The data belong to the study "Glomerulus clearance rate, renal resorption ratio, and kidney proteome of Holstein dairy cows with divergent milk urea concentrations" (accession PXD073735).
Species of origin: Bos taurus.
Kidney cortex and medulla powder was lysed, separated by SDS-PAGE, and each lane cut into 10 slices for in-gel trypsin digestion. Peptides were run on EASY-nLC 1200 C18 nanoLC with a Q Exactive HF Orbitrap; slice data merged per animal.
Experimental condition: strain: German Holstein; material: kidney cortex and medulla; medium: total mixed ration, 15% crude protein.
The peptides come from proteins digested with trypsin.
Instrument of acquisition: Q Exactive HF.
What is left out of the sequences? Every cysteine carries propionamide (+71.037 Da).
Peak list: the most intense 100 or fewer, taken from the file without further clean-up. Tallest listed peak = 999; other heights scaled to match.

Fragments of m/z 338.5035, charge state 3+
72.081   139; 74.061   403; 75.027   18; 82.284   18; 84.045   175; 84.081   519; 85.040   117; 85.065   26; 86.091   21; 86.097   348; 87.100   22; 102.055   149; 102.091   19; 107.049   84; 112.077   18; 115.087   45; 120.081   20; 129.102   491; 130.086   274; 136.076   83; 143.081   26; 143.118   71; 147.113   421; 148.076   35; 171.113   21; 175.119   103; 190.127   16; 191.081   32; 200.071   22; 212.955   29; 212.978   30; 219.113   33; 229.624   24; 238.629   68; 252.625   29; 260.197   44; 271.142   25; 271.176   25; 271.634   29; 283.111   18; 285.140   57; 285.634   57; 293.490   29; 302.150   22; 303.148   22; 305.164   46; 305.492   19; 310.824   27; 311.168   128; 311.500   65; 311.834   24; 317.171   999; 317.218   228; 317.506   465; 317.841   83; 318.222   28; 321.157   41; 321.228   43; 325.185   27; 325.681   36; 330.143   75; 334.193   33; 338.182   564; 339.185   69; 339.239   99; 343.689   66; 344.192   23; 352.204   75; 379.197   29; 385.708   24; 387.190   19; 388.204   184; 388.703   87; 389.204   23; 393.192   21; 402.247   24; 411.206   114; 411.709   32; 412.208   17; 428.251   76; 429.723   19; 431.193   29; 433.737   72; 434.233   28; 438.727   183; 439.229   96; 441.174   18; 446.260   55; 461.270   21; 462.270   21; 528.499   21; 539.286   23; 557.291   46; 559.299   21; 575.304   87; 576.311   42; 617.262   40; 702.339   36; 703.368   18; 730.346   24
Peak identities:
147.113	y1
74.061	y1++
260.197	y2
317.218	y3
446.260	y4
575.304	y5
352.204	y6++
433.737	y7++
129.102	y1-H2O
130.086	y1-NH3
428.251	y4-H2O
557.291	y5-H2O
343.689	y6-NH3++
283.111	a2
411.206	a3
317.171	p-CH4SO+++
387.190	int KEE
84.045	imm(E-H2O)
84.081	imm(K-NH3)
86.097	imm(L/I)
102.055	imm(E)
136.076	imm(Y)
87.100	imm(L/I) isotope
317.506	p-CH4SO+++ isotope
317.841	p-CH4SO+++ 2nd isotope
318.222	y3 isotope
344.192	y6-NH3++ isotope
412.208	a3 isotope
576.311	y5 isotope
Plausible peptides: {"M(ox)YKEEGLK": "firm"}
Modifications: oxidation on M1; Chemical formula: C44H72N10O15S; Explained intensity: 60%; Bonds covered: 7 of 7; From protein: Solute carrier family 25 member 3 (SLC25A3, P12234); Location: 207-214; Taxon: Bos taurus